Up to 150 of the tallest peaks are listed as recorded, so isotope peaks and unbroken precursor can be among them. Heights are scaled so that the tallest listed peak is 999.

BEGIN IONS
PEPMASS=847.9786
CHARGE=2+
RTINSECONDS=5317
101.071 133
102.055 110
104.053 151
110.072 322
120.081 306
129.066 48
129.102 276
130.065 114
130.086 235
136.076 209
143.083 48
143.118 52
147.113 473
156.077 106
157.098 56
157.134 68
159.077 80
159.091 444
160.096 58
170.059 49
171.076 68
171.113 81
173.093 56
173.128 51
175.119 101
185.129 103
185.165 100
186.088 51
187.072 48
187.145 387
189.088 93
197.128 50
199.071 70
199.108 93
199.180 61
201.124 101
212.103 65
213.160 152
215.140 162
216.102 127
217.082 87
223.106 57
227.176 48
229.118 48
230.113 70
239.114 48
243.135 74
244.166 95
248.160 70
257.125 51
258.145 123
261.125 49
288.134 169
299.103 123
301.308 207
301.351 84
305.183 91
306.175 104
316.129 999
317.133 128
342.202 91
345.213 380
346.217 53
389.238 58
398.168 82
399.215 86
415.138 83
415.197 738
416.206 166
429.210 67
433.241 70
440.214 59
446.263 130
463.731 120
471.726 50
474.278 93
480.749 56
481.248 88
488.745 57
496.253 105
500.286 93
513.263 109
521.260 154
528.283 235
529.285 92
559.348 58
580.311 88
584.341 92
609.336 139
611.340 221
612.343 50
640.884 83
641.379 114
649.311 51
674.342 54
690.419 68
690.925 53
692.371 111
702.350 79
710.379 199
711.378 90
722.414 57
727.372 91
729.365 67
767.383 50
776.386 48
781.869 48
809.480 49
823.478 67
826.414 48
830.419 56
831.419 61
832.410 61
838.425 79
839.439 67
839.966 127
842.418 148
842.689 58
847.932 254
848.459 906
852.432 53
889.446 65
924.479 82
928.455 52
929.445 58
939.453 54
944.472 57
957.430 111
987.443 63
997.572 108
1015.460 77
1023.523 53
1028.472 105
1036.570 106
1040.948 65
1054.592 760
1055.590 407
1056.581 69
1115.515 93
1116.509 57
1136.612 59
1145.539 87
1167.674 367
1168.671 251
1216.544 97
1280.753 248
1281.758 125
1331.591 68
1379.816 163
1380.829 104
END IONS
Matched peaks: y1 +K = 147.113, y2 +T = 248.160, y3 +P = 345.213, y4 +T = 446.263, y5 +L = 559.348, y7 +HI = 809.480, y9 +ST = 997.572, y10 +G = 1054.592, y11 +I = 1167.674, y11++ = 584.341, y12 +L = 1280.753, y12++ = 640.884, y13 +V = 1379.816, y13++ = 690.419, b2 +WE = 316.129, b3 +V = 415.197, b4 +L = 528.283, b9 = 1023.523, b10 +I = 1136.612, y1-H2O = 129.102, y1-NH3 = 130.086, y10-H2O = 1036.570, a2 = 288.134, a4 = 500.286, int. IG-CO = 143.118, int. ST-H2O = 171.076, int. IG = 171.113, int. VL-CO = 185.165, int. LT-CO = 187.145, int. ST = 189.088, int. LT-H2O = 197.128, int. TP = 199.108, int. LI-CO = 199.180, int. EV-CO = 201.124, int. VL = 213.160, int. LT = 215.140, int. LI = 227.176, int. EV = 229.118, int. TH = 239.114, int. IGS = 258.145, int. EVL = 342.202, imm E = 102.055, imm H = 110.072, imm W = 159.091, imm W iso1 = 160.096, b2 iso1 = 317.133, y3 iso1 = 346.217, b4 iso1 = 529.285, y13++ iso1 = 690.925, y10 iso1 = 1055.590, y11 iso1 = 1168.671, y12 iso1 = 1281.758, y13 iso1 = 1380.829
Suggested sequence: WEVLIGSTHILTPTK
Estimated probability: 0.99
Not ruled out: none
Modified residues: none | Chemical formula: C79H127N19O22 | Calculated mass: 1693.9403 Da | Precursor mass error: +1.4 ppm | Matched intensity: 51% | From protein: Isoform 2 of Syntaxin-binding protein 1 (Stxbp1, O08599-2) | Residues: 563-577 | Taxon: Mus musculus | Observed mass: 1693.943 Da

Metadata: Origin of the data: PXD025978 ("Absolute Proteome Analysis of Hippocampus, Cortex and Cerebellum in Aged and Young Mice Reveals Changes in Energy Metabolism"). Species sampled: Mus musculus. The sample: strain: C57BL/10J; extract: SDS lysate, MED FASP LysC and trypsin digest. Proteolysis: trypsin. The mass spectrometer used was Q Exactive HF, with HCD as the fragmentation method.